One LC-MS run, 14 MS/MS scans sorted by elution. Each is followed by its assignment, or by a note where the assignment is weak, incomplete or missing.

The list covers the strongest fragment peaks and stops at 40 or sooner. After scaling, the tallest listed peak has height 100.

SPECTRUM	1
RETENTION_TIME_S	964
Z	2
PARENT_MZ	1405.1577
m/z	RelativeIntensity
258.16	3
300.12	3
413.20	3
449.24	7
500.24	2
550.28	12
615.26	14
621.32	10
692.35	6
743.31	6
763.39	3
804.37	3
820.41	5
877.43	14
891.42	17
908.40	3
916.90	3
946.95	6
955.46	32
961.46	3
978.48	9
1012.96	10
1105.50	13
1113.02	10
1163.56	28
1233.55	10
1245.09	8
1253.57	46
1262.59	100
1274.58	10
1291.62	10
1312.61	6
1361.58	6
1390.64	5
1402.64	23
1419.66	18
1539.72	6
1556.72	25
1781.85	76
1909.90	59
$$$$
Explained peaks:
y4: 449.24
y5: 550.28
y6: 621.32
y7: 692.35
y8: 763.39
y9: 820.41
y10: 877.43
y11: 978.48
y14: 1163.56
y15: 1291.62
y16: 1419.66
y17: 1556.72
y19: 1781.85
y19++: 891.42
y21: 1909.90
y21++: 955.46
y22++: 1012.96
y24++: 1113.02
y27++: 1262.59
b12: 1253.57
b13: 1390.64
y11-NH3: 961.46
y15-NH3: 1274.58
y16-NH3: 1402.64
y17-NH3: 1539.72
y21-NH3++: 946.95
a2: 258.16
int(PSD): 300.12
int(PSDL): 413.20
int(PSDLS): 500.24
int(PSDLSN[Deamidated]): 615.26
Assignment: WVPSDLSN[Deamidated]GAPQHQQGGATGGAAATSNTK (0.99)
Elemental formula: C117H181N37O44; Intensity explained: 91%

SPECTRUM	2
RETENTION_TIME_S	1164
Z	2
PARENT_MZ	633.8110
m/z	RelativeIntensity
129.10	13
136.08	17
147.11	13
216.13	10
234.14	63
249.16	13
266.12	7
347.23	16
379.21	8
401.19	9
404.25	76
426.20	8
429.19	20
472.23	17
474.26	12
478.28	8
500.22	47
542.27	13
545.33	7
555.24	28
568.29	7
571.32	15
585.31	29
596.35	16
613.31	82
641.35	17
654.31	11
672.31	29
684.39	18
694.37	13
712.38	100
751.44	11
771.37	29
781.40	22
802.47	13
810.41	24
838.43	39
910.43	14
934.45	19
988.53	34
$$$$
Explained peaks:
y1: 147.11
y2: 234.14
y3: 347.23
y4: 404.25
y5: 555.24
y6: 654.31
y8: 838.43
b4: 429.19
b5: 500.22
b6: 613.31
b7: 712.38
y1-H2O: 129.10
y2-H2O: 216.13
b7-H2O: 694.37
a4: 401.19
a5: 472.23
a6: 585.31
a7: 684.39
int(GHA): 266.12
int(GHAL): 379.21
Imm-Y: 136.08
Assignment: AYGHALVC[Trioxidation]GLSK (0.90)
Elemental formula: C54H87N15O18S; Intensity explained: 67%

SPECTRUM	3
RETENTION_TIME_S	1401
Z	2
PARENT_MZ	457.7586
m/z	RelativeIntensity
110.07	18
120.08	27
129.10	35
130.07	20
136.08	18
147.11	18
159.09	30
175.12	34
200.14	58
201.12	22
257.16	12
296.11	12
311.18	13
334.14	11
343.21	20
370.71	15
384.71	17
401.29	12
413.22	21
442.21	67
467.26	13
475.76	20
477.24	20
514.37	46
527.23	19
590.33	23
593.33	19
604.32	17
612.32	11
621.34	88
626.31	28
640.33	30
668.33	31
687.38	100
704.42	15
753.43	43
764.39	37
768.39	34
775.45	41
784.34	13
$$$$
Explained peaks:
y1: 147.11
y3: 477.24
y4: 590.33
y5: 687.38
b5: 640.33
b6: 768.39
y1-H2O: 129.10
y2-H2O: 257.16
a2: 200.14
int(PLW[Oxidation]): 413.22
Imm-W: 159.09
Assignment: NLPLW[Oxidation]QK (0.65)

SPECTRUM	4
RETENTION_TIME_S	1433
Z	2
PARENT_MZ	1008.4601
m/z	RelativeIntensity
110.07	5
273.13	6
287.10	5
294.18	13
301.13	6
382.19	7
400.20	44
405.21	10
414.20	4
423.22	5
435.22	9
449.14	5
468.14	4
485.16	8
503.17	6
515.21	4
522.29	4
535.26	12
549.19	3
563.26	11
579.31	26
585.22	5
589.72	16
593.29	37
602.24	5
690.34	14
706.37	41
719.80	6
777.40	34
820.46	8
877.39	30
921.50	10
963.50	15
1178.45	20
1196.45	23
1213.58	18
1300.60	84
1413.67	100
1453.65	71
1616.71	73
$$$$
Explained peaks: -
Assignment: unknown

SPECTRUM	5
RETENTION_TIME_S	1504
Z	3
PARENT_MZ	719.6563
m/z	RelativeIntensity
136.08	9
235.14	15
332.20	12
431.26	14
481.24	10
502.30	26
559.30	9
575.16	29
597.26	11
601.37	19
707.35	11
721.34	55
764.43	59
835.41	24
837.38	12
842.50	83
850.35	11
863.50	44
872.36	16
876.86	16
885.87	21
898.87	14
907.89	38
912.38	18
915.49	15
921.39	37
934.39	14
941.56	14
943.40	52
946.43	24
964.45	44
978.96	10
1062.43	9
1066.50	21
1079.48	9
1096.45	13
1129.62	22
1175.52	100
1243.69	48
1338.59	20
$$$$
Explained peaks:
y5: 559.30
y7: 835.41
y8: 964.45
y16++: 872.36
y17++: 907.89
y18++: 943.40
y8-H2O: 946.43
y17-H2O++: 898.87
y18-H2O++: 934.39
b13-H2O: 1175.52
Assignment: SALAAASAAQPTDEFEQAANR with a potassium ion in place of a proton (+37.956 Da) (unlocalised) (0.40)

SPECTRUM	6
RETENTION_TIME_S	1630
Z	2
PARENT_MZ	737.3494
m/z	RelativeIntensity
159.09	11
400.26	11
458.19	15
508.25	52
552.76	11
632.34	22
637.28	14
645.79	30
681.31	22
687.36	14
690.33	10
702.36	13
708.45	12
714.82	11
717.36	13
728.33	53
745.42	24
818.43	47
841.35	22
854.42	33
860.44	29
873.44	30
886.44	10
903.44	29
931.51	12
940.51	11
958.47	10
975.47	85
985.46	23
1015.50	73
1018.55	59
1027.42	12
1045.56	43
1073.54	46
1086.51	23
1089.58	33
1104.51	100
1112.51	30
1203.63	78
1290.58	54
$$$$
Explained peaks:
y5: 632.34
y7: 958.47
y8: 1015.50
y8++: 508.25
b4: 458.19
b7: 841.35
b8: 1027.42
y9-H2O: 1112.51
precursor-NH3++: 728.33
Imm-W: 159.09
Assignment: RDADGYYWITGR as its M+1 isotope (0.65)

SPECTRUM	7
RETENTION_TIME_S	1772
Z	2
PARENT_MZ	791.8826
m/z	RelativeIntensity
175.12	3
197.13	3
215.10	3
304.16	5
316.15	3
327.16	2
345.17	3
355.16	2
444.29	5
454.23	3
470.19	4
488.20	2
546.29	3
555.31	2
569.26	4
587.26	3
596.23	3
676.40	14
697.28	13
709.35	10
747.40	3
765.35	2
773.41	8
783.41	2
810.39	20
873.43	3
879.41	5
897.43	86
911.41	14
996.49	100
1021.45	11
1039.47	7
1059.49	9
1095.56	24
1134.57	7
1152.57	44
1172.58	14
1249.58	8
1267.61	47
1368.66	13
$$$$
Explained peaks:
y1: 175.12
y2: 304.16
y4: 546.29
y5: 709.35
y6: 810.39
y7: 897.43
y8: 996.49
y9: 1095.56
y10: 1152.57
y11: 1267.61
y12: 1368.66
b2: 215.10
b3: 316.15
b5: 488.20
b6: 587.26
y7-H2O: 879.41
y10-H2O: 1134.57
b5-H2O: 470.19
b6-H2O: 569.26
Assignment: VDTN[Deamidated]GVVSTYLEER (0.99)
Elemental formula: C67H107N17O27; Intensity explained: 74%

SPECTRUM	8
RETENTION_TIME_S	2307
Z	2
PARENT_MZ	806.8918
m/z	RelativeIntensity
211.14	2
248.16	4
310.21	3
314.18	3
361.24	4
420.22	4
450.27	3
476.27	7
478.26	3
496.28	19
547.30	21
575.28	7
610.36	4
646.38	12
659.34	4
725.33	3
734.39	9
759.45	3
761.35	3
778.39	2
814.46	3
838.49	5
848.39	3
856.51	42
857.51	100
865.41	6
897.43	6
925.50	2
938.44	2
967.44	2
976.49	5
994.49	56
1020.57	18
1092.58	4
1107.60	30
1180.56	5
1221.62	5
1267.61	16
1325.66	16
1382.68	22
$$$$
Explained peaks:
y3: 420.22
y7: 734.39
y8: 897.43
y9: 994.49
y10: 1180.56
y11: 1267.61
y9-H2O: 976.49
int(PYGSGI): 575.28
Assignment: VGSTSWPYGSGIWSK as its M+1 isotope (0.90)
Elemental formula: C75H106N18O22; Intensity explained: 23%

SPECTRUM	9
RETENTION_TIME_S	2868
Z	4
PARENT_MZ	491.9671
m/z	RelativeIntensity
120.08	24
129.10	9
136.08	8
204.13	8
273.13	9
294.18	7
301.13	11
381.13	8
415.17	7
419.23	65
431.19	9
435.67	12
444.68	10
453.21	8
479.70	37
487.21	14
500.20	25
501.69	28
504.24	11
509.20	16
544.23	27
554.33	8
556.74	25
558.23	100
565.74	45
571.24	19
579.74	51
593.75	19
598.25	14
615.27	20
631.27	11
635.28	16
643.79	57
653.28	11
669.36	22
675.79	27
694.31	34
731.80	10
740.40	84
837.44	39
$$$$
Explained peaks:
y2: 204.13
y5: 504.24
y9++: 509.20
y10++: 565.74
y11++: 615.27
y12++: 643.79
y13++: 694.31
b2: 301.13
b3: 415.17
y1-H2O: 129.10
y5-NH3: 487.21
y9-H2O++: 500.20
y10-H2O++: 556.74
y12-NH3++: 635.28
a2: 273.13
Imm-F: 120.08
Imm-Y: 136.08
Assignment: NWNYTGVIEAFQNGEGK with a potassium ion in place of a proton (+37.956 Da); the site is not settled (0.90)

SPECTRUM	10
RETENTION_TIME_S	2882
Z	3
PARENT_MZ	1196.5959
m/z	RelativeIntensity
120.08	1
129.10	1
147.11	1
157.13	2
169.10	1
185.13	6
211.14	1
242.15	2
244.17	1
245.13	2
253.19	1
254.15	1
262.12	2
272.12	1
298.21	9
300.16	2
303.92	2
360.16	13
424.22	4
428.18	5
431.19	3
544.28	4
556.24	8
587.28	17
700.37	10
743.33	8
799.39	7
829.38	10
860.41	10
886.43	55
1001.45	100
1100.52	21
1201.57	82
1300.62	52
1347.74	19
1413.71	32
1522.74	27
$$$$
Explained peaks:
y1: 147.11
y3: 424.22
y4: 587.28
y5: 700.37
y7: 886.43
y8: 1001.45
y9: 1100.52
y10: 1201.57
y12: 1413.71
b2: 185.13
b3: 298.21
b5: 544.28
y1-H2O: 129.10
a2: 157.13
int(PA): 169.10
int(PL): 211.14
int(IM): 245.13
int(VN[Deamidated]G): 272.12
int(GEI): 300.16
int(IMD): 360.16
int(PASGD): 428.18
int(PASGDQ): 556.24
Assignment: LAIMDPASGDQPLYNEDKTIIVTVN[Deamidated]GEIYNYK as its M+2 isotope (0.90)
Elemental formula: C160H249N37O54S; Intensity explained: 72%

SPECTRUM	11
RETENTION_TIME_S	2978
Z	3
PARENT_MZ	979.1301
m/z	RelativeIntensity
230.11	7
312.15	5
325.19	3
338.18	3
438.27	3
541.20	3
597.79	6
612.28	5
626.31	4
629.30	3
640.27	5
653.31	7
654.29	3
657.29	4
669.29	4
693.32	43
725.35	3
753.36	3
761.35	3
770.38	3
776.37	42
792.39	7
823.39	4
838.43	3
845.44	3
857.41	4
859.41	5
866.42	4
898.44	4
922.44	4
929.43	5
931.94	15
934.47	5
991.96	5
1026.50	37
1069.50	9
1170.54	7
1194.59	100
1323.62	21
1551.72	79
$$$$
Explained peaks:
y2: 338.18
y5: 693.32
y6: 792.39
y7: 929.43
y8: 1026.50
y10: 1194.59
y10++: 597.79
y11: 1323.62
y13: 1551.72
y13++: 776.37
y16++: 931.94
b6: 657.29
b7: 770.38
y11-H2O++: 653.31
b6-NH3: 640.27
b7-NH3: 753.36
a6: 629.30
int(DPV): 312.15
int(PVDPME): 669.29
Assignment: VENAGWIWDPVDPMEPAPHVPEEYR as its M+2 isotope (0.90)
Elemental formula: C134H189N33O40S; Intensity explained: 81%

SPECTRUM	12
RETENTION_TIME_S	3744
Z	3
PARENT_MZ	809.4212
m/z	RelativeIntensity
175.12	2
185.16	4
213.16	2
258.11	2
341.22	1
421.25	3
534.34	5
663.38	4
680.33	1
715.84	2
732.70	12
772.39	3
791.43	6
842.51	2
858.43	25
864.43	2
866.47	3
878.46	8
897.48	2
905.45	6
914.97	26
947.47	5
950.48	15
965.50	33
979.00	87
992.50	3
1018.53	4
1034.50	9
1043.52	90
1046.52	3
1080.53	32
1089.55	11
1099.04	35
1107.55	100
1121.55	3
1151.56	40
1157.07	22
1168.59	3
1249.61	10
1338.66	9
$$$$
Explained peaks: -
Assignment: no confident match

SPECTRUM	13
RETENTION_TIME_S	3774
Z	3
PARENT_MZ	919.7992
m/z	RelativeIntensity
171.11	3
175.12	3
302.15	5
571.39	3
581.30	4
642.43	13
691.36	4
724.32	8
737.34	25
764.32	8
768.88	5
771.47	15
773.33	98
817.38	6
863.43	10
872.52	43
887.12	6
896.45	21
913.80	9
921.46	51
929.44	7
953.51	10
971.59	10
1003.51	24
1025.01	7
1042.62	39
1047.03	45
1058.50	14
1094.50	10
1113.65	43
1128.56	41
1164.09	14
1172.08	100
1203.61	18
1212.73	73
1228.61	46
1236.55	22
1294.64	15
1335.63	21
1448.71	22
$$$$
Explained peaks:
y1: 175.12
y5: 571.39
y6: 642.43
y7: 771.47
y8: 872.52
y9: 971.59
y10: 1042.62
y11: 1113.65
y12: 1212.73
y19++: 896.45
y21++: 1003.51
y22++: 1047.03
y23++: 1128.56
y24++: 1172.08
y25++: 1228.61
b2: 171.11
b3: 302.15
precursor-H2O+++: 913.80
Assignment: VAMLSYSTLGSGAGPDVAAVTEAIAIVR + a potassium ion in place of a proton (+37.956 Da) (site open) (0.90)

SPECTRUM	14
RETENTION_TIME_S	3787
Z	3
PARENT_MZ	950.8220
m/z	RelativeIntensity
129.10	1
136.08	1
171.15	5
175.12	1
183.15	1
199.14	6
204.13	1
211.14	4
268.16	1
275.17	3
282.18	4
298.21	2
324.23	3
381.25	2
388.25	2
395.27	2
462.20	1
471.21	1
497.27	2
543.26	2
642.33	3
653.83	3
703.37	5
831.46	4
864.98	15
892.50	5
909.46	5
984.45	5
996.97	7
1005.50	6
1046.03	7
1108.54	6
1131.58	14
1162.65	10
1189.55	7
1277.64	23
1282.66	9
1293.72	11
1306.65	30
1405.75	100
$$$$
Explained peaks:
y2: 204.13
y3: 275.17
y4: 388.25
y16++: 909.46
y19++: 1046.03
b2: 199.14
b3: 298.21
y1-H2O: 129.10
b4-H2O: 381.25
b7-H2O: 642.33
a2: 171.15
Imm-Y: 136.08
Assignment: VVVTGM[Oxidation]GVVSSLGHEVNEFYNNLLAGK as its M+1 isotope (0.90)
Elemental formula: C126H201N33O40S; Intensity explained: 12%

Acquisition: Organism: Polytomella sp. SAG 198.80. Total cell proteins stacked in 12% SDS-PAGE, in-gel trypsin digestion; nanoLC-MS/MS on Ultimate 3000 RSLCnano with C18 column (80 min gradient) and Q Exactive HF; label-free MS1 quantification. Sample details: strain: SAG 198.80; material: cells; medium: HBP medium with butyrate (1 gC/L); time: exponential growth phase. Digestion was done with trypsin. The measurements were made on Q Exactive HF.